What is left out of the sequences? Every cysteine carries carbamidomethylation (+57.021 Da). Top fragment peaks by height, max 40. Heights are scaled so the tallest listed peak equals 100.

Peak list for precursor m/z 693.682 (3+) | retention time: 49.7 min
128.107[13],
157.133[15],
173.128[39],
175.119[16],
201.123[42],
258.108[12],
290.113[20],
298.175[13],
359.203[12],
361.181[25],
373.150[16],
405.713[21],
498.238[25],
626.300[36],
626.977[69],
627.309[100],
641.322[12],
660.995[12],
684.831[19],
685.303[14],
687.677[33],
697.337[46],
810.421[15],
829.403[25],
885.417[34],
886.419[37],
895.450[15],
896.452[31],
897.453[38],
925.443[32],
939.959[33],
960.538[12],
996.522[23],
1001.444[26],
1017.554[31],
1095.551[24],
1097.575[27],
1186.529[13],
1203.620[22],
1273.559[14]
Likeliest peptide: VTPK(+72.02)EEEVGLDLAQHGER
Chance of being right: 0.60
Neutral mass: 2078.024 Da
Interpreted peaks: 173.128 -> a2 | 175.119 -> y1 | 201.123 -> b2 | 298.175 -> b3 | 361.181 -> y3 | 405.713 -> y7 2+ | 498.238 -> y4 | 626.300 -> y5 | 626.977 -> y16 3+ | 627.309 -> y16 3+ M+1 | 685.303 -> internal PK(+72.02)EEE | 687.677 -> precursor-H2O 3+ | 697.337 -> y6 | 810.421 -> y7 | 885.417 -> b7 | 886.419 -> b7 M+1 | 925.443 -> y8 | 939.959 -> y16 2+ | 1095.551 -> y10

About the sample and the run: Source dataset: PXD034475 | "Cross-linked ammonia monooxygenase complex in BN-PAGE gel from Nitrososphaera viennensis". Source organism: Nitrososphaera viennensis EN76. The study investigates the subunit composition and structure of the archaeal ammonia monooxygenase (AMO) complex. This dataset holds the in-gel DSSO cross-linking of the AMO band cut from a blue-native PAGE gel of Nitrososphaera viennensis membrane extracts, one sample measured with and without FAIMS at several compensation voltages. Sample details: strain: EN76; material: membrane protein complex (ammonia monooxygenase band); treatment: DSSO cross-linking; medium: freshwater medium with ammonium chloride and pyruvate, continuous culture; extract: DDM membrane extract, BN-PAGE band 7. Digest: trypsin. Spectra were acquired by HCD fragmentation; the instrument was Q Exactive HF.